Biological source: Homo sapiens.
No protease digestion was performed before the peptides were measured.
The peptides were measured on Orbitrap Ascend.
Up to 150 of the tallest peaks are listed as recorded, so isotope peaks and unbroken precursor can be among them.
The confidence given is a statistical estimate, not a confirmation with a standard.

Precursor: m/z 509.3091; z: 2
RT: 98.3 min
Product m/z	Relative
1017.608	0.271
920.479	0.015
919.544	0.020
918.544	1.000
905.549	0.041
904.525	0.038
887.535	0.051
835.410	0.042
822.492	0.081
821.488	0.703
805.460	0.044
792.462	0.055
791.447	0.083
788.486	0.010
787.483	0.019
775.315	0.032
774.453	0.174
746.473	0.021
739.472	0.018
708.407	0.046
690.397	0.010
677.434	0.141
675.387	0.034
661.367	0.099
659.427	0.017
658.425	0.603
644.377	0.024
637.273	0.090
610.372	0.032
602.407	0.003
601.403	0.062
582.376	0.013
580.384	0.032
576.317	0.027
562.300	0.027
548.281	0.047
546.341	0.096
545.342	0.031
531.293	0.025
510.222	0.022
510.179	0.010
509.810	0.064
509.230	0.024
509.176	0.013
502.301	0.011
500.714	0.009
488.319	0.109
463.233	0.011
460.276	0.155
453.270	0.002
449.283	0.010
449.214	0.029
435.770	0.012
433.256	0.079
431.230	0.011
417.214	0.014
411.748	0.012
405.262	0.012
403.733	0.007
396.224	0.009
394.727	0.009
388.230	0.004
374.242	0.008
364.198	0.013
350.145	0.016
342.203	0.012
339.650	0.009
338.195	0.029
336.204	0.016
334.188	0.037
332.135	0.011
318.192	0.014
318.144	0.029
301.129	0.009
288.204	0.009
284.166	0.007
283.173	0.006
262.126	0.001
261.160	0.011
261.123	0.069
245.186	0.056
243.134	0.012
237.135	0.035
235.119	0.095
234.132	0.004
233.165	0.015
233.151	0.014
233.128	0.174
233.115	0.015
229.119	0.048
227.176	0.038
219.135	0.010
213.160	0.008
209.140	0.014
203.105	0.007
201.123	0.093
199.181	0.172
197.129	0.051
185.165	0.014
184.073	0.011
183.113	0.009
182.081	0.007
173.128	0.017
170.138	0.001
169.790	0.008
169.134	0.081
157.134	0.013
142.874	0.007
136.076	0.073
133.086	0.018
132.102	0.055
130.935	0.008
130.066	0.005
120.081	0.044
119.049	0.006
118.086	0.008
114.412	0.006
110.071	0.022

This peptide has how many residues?
Its length is 9 residues.

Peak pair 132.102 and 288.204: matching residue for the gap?
That is a gap of 156.102, so it matches arginine (R) (residue mass 156.101).

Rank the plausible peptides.
VPYGLSLRL, probability 0.98

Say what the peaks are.
132.102 y1; 288.204 y2; 488.319 y4; 601.403 y5; 658.425 y6; 821.488 y7; 918.544 y8; 197.129 b2; 417.214 b4; 169.134 a2; 1017.608 prec; 173.128 internal LS-CO; 183.113 internal LS-H2O; 201.123 internal LS; 233.128 internal PY-CO; 261.123 internal PY; 318.144 internal PYG; 431.230 internal PYGL; 136.076 immonium Y; 170.138 a2 isotope; 234.132 internal PY-CO isotope; 262.126 internal PY isotope; 602.407 y5 isotope; 659.427 y6 isotope; 822.492 y7 isotope; 919.544 y8 isotope
Probably mixed in: ILDPHVVLL, 2+, precursor 509.82. Ions: 227.176 b2; 245.186 y2; 342.203 b3; 576.317 b5; 580.384 y5; 675.387 b6; 677.434 y6; 774.453 b7; 792.462 y7; 887.535 b8; 905.549 y8